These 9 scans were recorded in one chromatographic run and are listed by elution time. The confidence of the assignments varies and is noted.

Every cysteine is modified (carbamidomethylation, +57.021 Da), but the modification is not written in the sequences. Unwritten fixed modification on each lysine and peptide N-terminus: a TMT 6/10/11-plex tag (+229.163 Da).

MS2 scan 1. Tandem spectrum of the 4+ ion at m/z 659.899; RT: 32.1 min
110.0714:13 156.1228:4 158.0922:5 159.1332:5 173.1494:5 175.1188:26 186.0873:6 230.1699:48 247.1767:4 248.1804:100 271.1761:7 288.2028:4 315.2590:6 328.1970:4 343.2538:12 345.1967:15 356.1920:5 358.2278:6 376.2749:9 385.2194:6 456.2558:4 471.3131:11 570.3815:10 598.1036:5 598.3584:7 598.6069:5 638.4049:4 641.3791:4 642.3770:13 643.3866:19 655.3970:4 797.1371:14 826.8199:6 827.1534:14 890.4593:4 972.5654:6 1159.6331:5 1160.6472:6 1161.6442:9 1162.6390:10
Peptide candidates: none found

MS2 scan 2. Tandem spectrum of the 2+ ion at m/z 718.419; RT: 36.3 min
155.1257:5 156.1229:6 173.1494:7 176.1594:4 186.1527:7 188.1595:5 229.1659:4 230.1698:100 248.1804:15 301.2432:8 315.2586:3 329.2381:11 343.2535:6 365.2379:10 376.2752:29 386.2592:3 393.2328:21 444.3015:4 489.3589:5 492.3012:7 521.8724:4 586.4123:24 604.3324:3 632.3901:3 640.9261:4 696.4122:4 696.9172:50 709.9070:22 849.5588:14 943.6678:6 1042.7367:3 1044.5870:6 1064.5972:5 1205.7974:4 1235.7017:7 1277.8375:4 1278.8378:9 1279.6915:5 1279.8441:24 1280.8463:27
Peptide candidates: unidentified

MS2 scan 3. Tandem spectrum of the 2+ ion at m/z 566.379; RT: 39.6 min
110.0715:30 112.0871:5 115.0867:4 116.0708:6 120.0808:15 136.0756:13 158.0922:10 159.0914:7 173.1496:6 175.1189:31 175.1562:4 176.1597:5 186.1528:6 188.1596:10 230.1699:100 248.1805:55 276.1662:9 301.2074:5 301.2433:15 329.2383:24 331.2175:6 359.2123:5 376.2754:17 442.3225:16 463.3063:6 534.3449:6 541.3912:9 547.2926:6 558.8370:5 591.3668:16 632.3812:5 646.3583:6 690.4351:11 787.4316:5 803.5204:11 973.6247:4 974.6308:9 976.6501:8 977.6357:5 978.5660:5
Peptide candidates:
1) VLVGGTK, leaning, 80%
Peaks accounted for:
m/z 230.1699: tag ion
m/z 301.2433: a1
m/z 329.2383: b1
m/z 376.2754: y1
m/z 442.3225: b2
m/z 534.3449: y3
m/z 541.3912: b3
m/z 591.3668: y4
m/z 690.4351: y5
m/z 803.5204: y6

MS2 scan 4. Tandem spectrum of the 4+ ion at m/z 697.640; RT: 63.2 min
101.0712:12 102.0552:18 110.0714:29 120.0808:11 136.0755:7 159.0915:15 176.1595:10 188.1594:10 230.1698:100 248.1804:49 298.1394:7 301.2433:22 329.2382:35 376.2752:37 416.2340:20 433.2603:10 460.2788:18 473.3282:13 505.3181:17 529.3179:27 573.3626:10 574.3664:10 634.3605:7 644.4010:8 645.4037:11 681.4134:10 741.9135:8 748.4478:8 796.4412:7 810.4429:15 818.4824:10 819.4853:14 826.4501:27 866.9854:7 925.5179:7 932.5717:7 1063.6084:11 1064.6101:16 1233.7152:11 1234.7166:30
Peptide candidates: unknown

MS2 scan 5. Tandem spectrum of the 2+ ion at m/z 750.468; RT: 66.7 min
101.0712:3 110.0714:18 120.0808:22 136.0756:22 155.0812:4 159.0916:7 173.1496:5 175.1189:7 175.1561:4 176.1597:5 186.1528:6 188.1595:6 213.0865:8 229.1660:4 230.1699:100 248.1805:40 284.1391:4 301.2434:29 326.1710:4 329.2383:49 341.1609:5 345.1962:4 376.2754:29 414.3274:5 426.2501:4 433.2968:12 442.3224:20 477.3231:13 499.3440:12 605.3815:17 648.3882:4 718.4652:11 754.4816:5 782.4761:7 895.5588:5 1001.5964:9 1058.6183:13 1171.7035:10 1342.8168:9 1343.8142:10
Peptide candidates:
1) VLGIYTFTK, leaning, 70%
Peaks accounted for:
m/z 120.0808: imm. F
m/z 136.0756: imm. Y
m/z 230.1699: tag ion
m/z 301.2434: a1
m/z 329.2383: b1
m/z 376.2754: y1
m/z 414.3274: a2
m/z 442.3224: b2
m/z 477.3231: y2
m/z 499.3440: b3

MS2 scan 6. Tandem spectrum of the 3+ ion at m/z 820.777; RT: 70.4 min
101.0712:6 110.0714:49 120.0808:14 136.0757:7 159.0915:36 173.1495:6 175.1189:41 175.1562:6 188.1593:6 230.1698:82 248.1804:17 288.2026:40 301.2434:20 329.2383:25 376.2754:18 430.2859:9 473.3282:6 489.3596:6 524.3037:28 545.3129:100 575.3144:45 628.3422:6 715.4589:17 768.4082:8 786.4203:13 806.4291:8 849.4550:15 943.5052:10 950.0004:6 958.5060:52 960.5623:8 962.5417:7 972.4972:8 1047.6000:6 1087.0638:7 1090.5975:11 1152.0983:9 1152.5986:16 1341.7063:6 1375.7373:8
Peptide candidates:
1) LETFELQHCLGSTPELK, fairly confident, 90%
Taxon: Oreochromis niloticus
Order not fixed by the main ion series: L1-E5, H8-L10, G11-T13, P14-E15
Peaks accounted for:
m/z 101.0712: imm. Q
m/z 110.0714: imm. H
m/z 120.0808: imm. F
m/z 230.1698: tag ion
m/z 376.2754: y1
m/z 489.3596: y2
m/z 715.4589: y4
m/z 849.4550: b5
m/z 960.5623: y7
m/z 962.5417: b6
m/z 1090.5975: b7

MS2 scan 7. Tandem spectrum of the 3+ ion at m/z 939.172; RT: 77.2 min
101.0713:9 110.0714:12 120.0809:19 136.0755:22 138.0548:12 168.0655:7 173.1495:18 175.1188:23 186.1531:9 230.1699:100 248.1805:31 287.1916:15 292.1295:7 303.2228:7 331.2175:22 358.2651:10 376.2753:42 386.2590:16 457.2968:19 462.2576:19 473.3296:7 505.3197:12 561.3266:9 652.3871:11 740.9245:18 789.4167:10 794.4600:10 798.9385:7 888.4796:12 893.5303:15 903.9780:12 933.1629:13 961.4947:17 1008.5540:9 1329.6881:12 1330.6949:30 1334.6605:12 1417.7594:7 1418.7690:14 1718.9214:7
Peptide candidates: unassigned

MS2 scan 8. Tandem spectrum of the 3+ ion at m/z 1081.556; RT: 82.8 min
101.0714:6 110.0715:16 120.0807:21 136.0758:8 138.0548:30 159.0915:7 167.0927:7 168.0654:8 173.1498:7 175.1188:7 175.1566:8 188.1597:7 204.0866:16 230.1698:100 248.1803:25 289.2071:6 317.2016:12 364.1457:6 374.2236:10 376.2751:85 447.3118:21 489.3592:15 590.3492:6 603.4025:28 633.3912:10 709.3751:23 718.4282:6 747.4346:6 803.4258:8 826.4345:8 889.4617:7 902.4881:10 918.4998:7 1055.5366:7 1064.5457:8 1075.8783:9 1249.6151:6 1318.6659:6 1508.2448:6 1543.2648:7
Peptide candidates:
1) SGPFGQVFRPDNFVFGEEHGRDLLHR, fairly confident, 90%
Taxon: Oreochromis niloticus
Order not fixed by the main ion series: P3-Q6, F8-D11, N12-V14, G16-H25
Peaks accounted for:
m/z 101.0714: imm. Q
m/z 110.0715: imm. H
m/z 120.0807: imm. F
m/z 175.1188: y1
m/z 230.1698: tag ion
m/z 289.2071: a1
m/z 317.2016: b1
m/z 374.2236: b2
m/z 709.3751: b11++
m/z 803.4258: b6
m/z 889.4617: b14++
m/z 902.4881: b7
m/z 1075.8783: prec-NH3+++
m/z 1318.6659: y11

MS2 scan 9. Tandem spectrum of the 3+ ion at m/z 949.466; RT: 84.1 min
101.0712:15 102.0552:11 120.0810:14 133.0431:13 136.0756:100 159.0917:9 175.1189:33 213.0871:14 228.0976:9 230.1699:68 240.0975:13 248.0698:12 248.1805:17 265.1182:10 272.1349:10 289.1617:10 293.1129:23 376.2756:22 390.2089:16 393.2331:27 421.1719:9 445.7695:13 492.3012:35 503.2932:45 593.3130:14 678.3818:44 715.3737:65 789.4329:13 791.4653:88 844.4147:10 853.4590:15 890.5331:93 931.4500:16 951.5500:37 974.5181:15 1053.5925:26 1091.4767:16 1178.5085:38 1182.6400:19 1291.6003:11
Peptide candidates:
1) YVWLVYEQSGTLSCSEPDLTNR, confident, 99%
Taxon: Oreochromis niloticus
Order not fixed by the main ion series: Q8-T11, P17-D18
Peaks accounted for:
m/z 101.0712: imm. Q
m/z 102.0552: imm. E
m/z 133.0431: imm. C(cam)
m/z 136.0756: imm. Y
m/z 159.0917: imm. W
m/z 175.1189: y1
m/z 213.0871: int PD
m/z 230.1699: tag ion
m/z 248.0698: int SC
m/z 265.1182: int YE-CO
m/z 272.1349: y2-NH3
m/z 289.1617: y2
m/z 293.1129: int YE
m/z 390.2089: y3
m/z 393.2331: b1
m/z 421.1719: int YEQ
m/z 492.3012: b2
m/z 503.2932: y4
m/z 678.3818: b3
m/z 715.3737: y6
m/z 791.4653: b4
m/z 844.4147: y7
m/z 890.5331: b5
m/z 931.4500: y8
m/z 1053.5925: b6
m/z 1091.4767: y9
m/z 1178.5085: y10
m/z 1182.6400: b7
m/z 1291.6003: y11

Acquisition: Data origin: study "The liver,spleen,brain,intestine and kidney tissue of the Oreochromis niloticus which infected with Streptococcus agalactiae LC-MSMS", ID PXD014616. The biological source of the sample is Oreochromis niloticus niloticus. Sample details: fraction: 10. Protein cleavage by trypsin. Run on Q Exactive, fragmented with HCD.